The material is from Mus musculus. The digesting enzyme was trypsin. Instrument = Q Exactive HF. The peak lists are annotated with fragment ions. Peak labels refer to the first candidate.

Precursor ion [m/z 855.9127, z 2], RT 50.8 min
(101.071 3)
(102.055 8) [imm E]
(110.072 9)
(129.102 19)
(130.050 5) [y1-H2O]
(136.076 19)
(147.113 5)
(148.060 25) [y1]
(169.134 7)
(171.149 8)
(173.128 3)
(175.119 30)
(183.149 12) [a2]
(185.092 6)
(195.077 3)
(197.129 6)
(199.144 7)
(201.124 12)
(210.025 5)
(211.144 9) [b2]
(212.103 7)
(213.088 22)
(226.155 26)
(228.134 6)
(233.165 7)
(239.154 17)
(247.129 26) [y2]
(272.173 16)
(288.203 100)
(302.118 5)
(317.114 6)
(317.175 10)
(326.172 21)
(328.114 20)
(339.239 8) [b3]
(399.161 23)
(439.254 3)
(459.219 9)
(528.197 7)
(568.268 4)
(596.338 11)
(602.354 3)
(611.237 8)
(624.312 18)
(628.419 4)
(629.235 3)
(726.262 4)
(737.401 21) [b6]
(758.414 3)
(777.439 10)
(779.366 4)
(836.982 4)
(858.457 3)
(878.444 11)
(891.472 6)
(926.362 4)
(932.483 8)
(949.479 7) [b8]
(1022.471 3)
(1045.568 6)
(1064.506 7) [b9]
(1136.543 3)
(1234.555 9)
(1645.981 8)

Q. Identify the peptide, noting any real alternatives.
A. {"LPKPWDPDDAETVVE": "near certain, 99%"}

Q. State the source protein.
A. Ubiquitin-like modifier-activating enzyme 7 (Uba7, Q9DBK7), residues 298 to 312 (other genes whose proteins hold it: 1).

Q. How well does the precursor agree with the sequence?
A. By calculation the m/z is 855.9147, which means an error of -2.3 ppm.